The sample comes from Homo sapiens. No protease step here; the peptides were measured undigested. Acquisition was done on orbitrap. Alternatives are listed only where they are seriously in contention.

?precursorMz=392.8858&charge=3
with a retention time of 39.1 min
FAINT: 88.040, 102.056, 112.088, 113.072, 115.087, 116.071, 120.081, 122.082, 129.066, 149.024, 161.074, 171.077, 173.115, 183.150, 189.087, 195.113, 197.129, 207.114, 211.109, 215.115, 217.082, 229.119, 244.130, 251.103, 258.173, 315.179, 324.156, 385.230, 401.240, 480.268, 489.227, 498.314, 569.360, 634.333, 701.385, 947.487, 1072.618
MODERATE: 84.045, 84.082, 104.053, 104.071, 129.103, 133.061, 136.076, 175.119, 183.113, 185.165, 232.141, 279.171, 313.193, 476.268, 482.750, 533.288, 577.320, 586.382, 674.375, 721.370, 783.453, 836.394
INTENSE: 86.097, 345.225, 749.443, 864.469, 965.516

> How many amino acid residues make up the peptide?
Its length is 11 residues.

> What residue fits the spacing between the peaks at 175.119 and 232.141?
Delta = 57.022; match: glycine (G) (residue mass 57.021).

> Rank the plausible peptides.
{"LVKDSTGMLGR": 0.99}

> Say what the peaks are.
84.082,immonium K-NH3
86.097,immonium L/I
88.040,immonium D
104.053,immonium M
112.088,immonium R-NH3
173.115,y3^2
175.119,y1
185.165,a2
215.115,y2-NH3
232.141,y2
345.225,y3
476.268,y4
482.750,y9^2
533.288,y5
634.333,y6
701.385,b7
721.370,y7
836.394,y8

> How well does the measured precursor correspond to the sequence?
Error +2.0 ppm vs. calculated m/z 392.8850.

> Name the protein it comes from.
RUS family member 1 (RUSF1, Q96GQ5), residues 136 to 146.

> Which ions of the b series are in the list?
b7.

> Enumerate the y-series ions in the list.
y1, y2, y3, y4, y5, y6, y7, y8 and y9.